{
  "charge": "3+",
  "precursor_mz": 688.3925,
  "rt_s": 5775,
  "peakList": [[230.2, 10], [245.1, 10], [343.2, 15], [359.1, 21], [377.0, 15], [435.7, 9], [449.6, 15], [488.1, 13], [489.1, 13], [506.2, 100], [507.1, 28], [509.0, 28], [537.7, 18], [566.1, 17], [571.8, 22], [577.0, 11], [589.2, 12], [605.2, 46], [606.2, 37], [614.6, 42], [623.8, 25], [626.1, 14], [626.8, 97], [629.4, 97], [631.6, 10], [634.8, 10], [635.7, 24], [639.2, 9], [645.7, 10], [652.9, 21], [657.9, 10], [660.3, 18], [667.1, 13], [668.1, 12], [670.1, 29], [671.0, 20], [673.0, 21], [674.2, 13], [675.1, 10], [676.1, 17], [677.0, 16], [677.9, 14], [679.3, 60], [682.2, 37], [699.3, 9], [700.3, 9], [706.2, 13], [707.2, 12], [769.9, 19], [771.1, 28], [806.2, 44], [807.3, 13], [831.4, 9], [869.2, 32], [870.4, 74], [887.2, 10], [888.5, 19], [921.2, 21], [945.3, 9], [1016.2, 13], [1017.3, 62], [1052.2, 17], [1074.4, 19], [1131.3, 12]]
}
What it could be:
* [TMT6plex]-RTQLGLLMDGFNSLLR: 99%
Modifications: a TMT 6/10/11-plex tag on the N-terminus
Formula: C88[13C]4H156N25[15N]O25S
Monoisotopic mass: 2062.1560 Da
Precursor mass error: -0.2 ppm
Matched intensity: 20%
Backbone bonds with an ion: 6 of 15
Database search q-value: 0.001
Stretches of unproven order: R1-L7, F11-L14
Annotation:
806.2,y7
506.2,b7(2+)
571.8,b8(2+)
629.4,b9(2+)
657.9,b10(2+)
888.5,b14(2+)
945.3,b15(2+)
807.3,y7+i

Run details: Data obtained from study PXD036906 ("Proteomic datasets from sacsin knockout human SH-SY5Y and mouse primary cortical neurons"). Source species: Mus musculus. Proteins were subjected to digestion with trypsin. Frag. method: CID. Fragment masses are of low resolution, good to about 0.5 m/z.